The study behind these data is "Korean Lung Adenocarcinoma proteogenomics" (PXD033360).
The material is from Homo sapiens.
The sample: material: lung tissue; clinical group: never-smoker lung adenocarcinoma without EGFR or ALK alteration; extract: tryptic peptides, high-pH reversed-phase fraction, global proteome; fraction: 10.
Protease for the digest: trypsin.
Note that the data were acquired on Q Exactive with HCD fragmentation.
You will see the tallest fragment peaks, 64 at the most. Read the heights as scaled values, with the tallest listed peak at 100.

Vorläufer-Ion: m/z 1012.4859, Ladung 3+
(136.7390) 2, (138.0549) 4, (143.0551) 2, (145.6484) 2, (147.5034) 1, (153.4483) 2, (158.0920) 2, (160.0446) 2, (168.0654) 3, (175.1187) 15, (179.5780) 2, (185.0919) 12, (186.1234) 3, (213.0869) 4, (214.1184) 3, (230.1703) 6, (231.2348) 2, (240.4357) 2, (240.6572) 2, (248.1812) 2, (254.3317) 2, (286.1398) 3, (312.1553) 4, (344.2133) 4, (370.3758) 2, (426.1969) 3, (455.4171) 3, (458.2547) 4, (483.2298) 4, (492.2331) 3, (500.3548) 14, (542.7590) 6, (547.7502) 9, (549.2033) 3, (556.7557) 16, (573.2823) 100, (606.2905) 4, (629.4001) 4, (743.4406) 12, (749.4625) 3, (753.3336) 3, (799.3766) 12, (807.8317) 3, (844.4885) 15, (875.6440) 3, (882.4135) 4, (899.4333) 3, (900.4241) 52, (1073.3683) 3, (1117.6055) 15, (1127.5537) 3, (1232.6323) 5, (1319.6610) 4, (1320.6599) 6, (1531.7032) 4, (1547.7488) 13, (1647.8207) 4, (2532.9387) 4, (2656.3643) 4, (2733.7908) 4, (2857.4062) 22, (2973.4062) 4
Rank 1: [+229.1629]-NNDPEM[+15.9949]TEVNVNNSDC[+57.0215]ITNEILVR
Posterior probability: 0.80
Not ruled out: [+229.1629]-NNDPETM[+15.9949]EVNVNNSDC[+57.0215]ITNEILVR - 0.05
These differ by one swap of neighbours.
Peak assignments for the first candidate:
175.12  y1
500.35  y4
629.40  y5
743.44  y6
844.49  y7
1117.61  y9
1232.63  y10
1319.66  y11
1547.75  y13
344.21  b1
458.25  b2
573.28  b3
799.38  b5
158.09  y1-NH3
882.41  b6-CH4SO
185.09  internal DP-CO
186.12  internal VN-CO
213.09  internal DP
214.12  internal VN
230.17  intact tag
1320.66  y11 M+1